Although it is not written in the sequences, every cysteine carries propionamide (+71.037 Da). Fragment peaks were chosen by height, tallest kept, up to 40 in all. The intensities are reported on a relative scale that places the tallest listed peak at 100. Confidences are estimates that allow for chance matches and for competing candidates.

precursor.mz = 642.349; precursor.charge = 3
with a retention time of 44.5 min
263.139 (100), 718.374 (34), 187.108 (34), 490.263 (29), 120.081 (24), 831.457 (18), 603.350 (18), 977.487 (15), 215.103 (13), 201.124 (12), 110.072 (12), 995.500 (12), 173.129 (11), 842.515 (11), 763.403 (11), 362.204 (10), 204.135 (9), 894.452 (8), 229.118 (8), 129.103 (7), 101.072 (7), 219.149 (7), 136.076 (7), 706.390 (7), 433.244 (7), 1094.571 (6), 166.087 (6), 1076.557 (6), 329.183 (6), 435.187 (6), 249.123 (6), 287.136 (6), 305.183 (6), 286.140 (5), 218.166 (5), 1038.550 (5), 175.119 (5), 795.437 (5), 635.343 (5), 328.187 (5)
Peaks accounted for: y2 = 204.135, y3 = 305.183, y4 = 362.204, y5 = 433.244, y6 = 490.263, y7 = 603.350, y8 = 718.374, y9 = 831.457, b2 = 215.103, b3 = 328.187, b7 = 706.390, b9 = 894.452, b10 = 995.500, b11 = 1094.571, y1-H2O = 129.103, b10-H2O = 977.487, b11-H2O = 1076.557, a2 = 187.108, internal-TV-CO = 173.129, internal-TV = 201.124, internal-ID = 229.118, internal-DLG = 286.140, internal-GAGT = 287.136, imm. H = 110.072
First choice: DVIGLHAGMTVIDLGAGTGK
Estimated probability: 90%
Calculated mass: 1924.0088 Da | Explained intensity: 58% | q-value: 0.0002 | Observed mass: 1924.025 Da

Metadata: Proteins were cut into peptides with trypsin. For these measurements the instrument was Q Exactive.